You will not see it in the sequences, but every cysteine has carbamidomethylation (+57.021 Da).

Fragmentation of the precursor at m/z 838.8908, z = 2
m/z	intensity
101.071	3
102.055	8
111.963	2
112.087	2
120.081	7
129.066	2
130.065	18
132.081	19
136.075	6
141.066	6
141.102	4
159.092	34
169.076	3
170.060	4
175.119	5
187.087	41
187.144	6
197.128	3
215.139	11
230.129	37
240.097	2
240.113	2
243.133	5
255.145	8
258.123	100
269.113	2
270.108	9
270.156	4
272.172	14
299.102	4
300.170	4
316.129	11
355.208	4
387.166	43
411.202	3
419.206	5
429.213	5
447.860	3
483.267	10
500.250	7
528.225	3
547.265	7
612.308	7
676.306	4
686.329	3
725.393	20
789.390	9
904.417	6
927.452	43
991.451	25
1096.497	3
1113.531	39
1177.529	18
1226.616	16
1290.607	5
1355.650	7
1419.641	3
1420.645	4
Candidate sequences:
- AWELWSDLEQM(+15.99)PR (prob. 0.98)
Chemical formula: C75H109N19O23S; Calculated mass: 1675.7664 Da; Mass error: +0.4 ppm; Share of listed intensity explained: 77%; Backbone bonds with an ion: 11 of 12; Protein match: Coenzyme Q-binding protein COQ10 START domain-containing protein (Synpcc7942_1511, Q31N28); Organism: Synechococcus elongatus
Matched peaks: 101.071 (immonium Q) | 102.055 (immonium E) | 112.087 (immonium R-NH3) | 159.092 (immonium W) | 175.119 (y1) | 215.139 (internal-EL-CO) | 230.129 (a2) | 240.113 (b2-H2O) | 243.133 (internal-EL) | 255.145 (y2-NH3) | 258.123 (b2) | 272.172 (y2) | 300.170 (internal-LW) | 316.129 (internal-WE) | 355.208 (y3-CH4SO) | 387.166 (b3) | 411.202 (internal-WEL-H2O) | 419.206 (y3) | 429.213 (internal-WEL) | 483.267 (y4-CH4SO) | 500.250 (b4) | 547.265 (y4) | 612.308 (y5-CH4SO) | 676.306 (y5) | 686.329 (b5) | 725.393 (y6-CH4SO) | 789.390 (y6) | 904.417 (y7) | 927.452 (y8-CH4SO) | 991.451 (y8) | 1113.531 (y9-CH4SO) | 1177.529 (y9) | 1226.616 (y10-CH4SO) | 1290.607 (y10) | 1355.650 (y11-CH4SO)

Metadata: Organism(s): Synechococcus elongatus PCC 7942 = FACHB-805. The study examines how thylakoid membranes and photosynthetic complexes are formed in the cyanobacterium Synechococcus elongatus PCC 7942. Thylakoid biogenesis was modulated by light: cultures were grown 14 days under growth light or high light, then the high-light culture was moved to low light for 5 days. Thylakoid membrane proteomes were compared across these stages by label-free quantification. Experimental condition: strain: PCC 7942; material: isolated thylakoid membranes; genotype: wild type; medium: BG11; treatment: growth light (40 µmol photons m-2 s-1); time: 14 days. Digestion of the proteins employed trypsin. The experiment used Q Exactive as its mass spectrometer.